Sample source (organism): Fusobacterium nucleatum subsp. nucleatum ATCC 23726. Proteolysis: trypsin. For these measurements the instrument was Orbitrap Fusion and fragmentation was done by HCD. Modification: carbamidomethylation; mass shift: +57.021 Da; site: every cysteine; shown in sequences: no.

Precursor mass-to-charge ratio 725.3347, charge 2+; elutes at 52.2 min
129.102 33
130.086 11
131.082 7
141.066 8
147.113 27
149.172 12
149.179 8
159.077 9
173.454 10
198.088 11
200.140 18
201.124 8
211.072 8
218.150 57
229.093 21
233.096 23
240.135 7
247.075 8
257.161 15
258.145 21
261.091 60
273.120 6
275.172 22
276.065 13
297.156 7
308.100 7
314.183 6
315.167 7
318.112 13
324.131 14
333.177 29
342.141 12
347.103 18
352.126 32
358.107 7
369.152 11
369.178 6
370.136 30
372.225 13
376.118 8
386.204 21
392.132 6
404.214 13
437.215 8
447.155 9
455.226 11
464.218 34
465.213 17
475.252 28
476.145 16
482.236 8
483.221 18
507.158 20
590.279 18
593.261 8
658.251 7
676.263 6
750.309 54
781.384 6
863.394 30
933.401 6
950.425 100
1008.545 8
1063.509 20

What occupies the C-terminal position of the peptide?
Lysine [K].

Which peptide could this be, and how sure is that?
GTGGNISICDAEQK (very high, 99%)

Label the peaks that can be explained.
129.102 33 y1-18
130.086 11 y1-17
131.082 7 a2
141.066 8 b2-18
147.113 27 y1
149.172 12 n/a
149.179 8 n/a
159.077 9 b2
173.454 10 n/a
198.088 11 b3-18
200.140 18 n/a
201.124 8 internal-IS
211.072 8 n/a
218.150 57 n/a
229.093 21 internal-GGN
233.096 23 n/a
240.135 7 n/a
247.075 8 n/a
257.161 15 y2-18
258.145 21 y2-17
261.091 60 n/a
273.120 6 b4
275.172 22 y2
276.065 13 internal-CD
297.156 7 internal-NIS-18
308.100 7 n/a
314.183 6 n/a
315.167 7 internal-NIS
318.112 13 n/a
324.131 14 n/a
333.177 29 n/a
342.141 12 n/a
347.103 18 internal-CDA
352.126 32 n/a
358.107 7 n/a
369.152 11 b5-18
369.178 6 n/a
370.136 30 b5-17
372.225 13 n/a
376.118 8 n/a
386.204 21 y3-18
392.132 6 n/a
404.214 13 y3
437.215 8 n/a
447.155 9 n/a
455.226 11 n/a
464.218 34 n/a
465.213 17 n/a
475.252 28 y4
476.145 16 internal-CDAE
482.236 8 b6-18
483.221 18 b6-17
507.158 20 n/a
590.279 18 y5
593.261 8 n/a
658.251 7 n/a
676.263 6 n/a
750.309 54 y6
781.384 6 n/a
863.394 30 y7
933.401 6 y8-17
950.425 100 y8
1008.545 8 n/a
1063.509 20 y9

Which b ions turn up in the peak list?
b2 and b4.